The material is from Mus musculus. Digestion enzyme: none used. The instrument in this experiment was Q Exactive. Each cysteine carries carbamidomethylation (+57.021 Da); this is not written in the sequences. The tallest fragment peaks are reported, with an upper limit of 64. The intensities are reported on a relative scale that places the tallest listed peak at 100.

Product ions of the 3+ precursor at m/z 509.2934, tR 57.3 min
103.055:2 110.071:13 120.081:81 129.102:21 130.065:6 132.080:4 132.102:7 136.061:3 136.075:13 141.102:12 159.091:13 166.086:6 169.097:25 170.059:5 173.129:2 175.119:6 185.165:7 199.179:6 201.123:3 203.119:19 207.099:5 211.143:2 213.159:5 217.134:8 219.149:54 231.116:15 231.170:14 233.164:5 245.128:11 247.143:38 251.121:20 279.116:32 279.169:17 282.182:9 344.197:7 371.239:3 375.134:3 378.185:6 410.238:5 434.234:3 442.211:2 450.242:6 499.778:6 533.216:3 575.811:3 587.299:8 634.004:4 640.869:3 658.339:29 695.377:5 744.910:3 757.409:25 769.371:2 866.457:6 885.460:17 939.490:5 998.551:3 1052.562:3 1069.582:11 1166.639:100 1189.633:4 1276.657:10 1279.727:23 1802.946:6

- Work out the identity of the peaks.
  immonium H: 110.071
immonium F: 120.081
int. PA-28: 141.102
int. PA: 169.097
y1: 175.119
int. VI-28: 185.165
int. IP: 211.143
int. VI: 213.159
a2: 219.149
b2: 247.143
int. IPA: 282.182
int. PALQ: 410.238
y3: 450.242
y8^2: 499.778
y4: 587.299
y5: 658.339
y6: 757.409
y7: 885.460
y8: 998.551
y9-17: 1052.562
y9: 1069.582
y10: 1166.639
y11: 1279.727

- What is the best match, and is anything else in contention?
  FVIPALQVAHFQR (confident, 99%)